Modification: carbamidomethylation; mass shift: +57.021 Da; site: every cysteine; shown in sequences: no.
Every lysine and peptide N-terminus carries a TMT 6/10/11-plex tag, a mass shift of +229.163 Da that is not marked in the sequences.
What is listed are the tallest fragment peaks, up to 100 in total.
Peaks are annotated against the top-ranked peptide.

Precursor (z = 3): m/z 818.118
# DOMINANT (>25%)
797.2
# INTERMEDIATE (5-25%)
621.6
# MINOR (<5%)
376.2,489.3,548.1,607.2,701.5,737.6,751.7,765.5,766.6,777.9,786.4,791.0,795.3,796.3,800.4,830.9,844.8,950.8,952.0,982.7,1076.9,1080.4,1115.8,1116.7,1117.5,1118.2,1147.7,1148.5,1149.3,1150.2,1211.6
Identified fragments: no assignments
Putative IDs: no peptide assigned
Observed mass: 2451.332 Da

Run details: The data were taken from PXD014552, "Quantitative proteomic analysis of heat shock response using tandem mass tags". The sample analysed here came from Saccharomyces cerevisiae. Expect fragment mass errors of up to 0.5 m/z.